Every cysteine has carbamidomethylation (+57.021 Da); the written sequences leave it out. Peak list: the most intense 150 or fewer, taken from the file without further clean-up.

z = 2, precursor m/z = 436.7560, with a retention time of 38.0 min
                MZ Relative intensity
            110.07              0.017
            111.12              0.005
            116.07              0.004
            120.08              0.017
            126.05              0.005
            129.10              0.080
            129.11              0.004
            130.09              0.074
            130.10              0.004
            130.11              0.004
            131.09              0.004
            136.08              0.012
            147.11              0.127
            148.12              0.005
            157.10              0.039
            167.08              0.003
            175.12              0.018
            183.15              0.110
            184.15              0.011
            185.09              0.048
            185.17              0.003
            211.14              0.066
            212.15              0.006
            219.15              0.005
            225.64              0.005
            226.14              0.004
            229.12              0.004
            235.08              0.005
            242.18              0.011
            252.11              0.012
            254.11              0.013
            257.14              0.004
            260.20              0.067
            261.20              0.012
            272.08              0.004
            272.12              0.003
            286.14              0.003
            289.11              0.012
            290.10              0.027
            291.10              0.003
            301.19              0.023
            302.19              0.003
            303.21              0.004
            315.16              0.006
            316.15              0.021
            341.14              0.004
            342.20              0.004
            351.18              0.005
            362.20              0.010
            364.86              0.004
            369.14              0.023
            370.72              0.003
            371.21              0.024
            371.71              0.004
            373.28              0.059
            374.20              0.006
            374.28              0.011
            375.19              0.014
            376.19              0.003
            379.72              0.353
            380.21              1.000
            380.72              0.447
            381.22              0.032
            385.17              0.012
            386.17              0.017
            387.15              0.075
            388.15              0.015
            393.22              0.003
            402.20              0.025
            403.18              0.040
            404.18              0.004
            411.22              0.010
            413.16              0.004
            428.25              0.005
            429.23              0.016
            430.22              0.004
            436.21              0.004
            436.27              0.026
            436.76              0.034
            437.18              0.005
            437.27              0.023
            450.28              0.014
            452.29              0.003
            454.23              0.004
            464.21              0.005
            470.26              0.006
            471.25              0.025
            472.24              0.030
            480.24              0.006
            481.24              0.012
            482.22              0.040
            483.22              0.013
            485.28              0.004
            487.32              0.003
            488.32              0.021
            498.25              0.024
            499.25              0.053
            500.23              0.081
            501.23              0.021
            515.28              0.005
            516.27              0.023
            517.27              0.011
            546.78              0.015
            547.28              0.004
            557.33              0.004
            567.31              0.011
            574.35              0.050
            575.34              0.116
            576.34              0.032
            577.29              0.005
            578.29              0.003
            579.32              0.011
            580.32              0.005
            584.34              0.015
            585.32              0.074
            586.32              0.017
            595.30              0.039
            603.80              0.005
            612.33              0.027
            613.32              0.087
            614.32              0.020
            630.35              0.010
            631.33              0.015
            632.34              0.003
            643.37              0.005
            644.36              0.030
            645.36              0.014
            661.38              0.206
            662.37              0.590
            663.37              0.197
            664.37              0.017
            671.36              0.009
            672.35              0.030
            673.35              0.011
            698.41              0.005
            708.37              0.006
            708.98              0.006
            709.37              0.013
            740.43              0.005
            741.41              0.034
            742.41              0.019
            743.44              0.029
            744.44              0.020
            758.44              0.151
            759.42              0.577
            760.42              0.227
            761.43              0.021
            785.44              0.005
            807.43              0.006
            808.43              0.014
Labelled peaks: [(147.11, "y1 +K"), (260.20, "y2 +L"), (373.28, "y3 +L"), (575.34, "y5 +SN[+0.9840]"), (662.37, "y6 +S"), (759.42, "y7 +P"), (380.21, "y7 2+"), (211.14, "b2 +LP"), (500.23, "b5 +SSN[+0.9840]"), (613.32, "b6 +L"), (129.10, "y1-H2O"), (130.09, "y1-NH3"), (242.18, "y2-H2O"), (557.33, "y5-H2O"), (644.36, "y6-H2O"), (741.41, "y7-H2O"), (371.21, "y7-H2O 2+"), (482.22, "b5-H2O"), (595.30, "b6-H2O"), (709.37, "b7-NH3"), (183.15, "a2"), (472.24, "a5"), (585.32, "a6"), (428.25, "parent-NH3 2+"), (436.76, "parent 2+"), (157.10, "internal PS-CO"), (167.08, "internal PS-H2O"), (185.09, "internal PS"), (229.12, "internal N[+0.9840]L"), (254.11, "internal PSS-H2O"), (272.08, "internal SSN[+0.9840]-H2O"), (272.12, "internal PSS"), (290.10, "internal SSN[+0.9840]"), (316.15, "internal SN[+0.9840]L"), (342.20, "internal N[+0.9840]LL"), (387.15, "internal PSSN[+0.9840]"), (403.18, "internal SSN[+0.9840]L"), (429.23, "internal SN[+0.9840]LL"), (131.09, "y1-NH3 iso1"), (148.12, "y1 iso1"), (184.15, "a2 iso1"), (212.15, "b2 iso1"), (261.20, "y2 iso1"), (291.10, "internal SSN[+0.9840] iso1"), (371.71, "y7-H2O 2+ iso1"), (374.28, "y3 iso1"), (380.72, "y7 2+ iso1"), (381.22, "y7 2+ iso2"), (388.15, "internal PSSN[+0.9840] iso1"), (404.18, "internal SSN[+0.9840]L iso1"), (483.22, "b5-H2O iso1"), (501.23, "b5 iso1"), (576.34, "y5 iso1"), (586.32, "a6 iso1"), (614.32, "b6 iso1"), (645.36, "y6-H2O iso1"), (663.37, "y6 iso1"), (664.37, "y6 iso2"), (760.42, "y7 iso1"), (761.43, "y7 iso2")]
Likeliest peptide: LPSSN[+0.9840]LLK
How sure: 99%
Modifications: deamidation on N5
Calculated mass: 871.5015 Da
Mass error: -4.6 ppm
Bond coverage: 6 of 7
From protein: Starch-binding domain-containing protein 1 (STBD1, O95210)
Location: 173-180
Species: Homo sapiens
Measured neutral mass: 871.497 Da

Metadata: The material is from Homo sapiens. Enzymatic digestion was performed using trypsin. MS2 fragmentation method: HCD.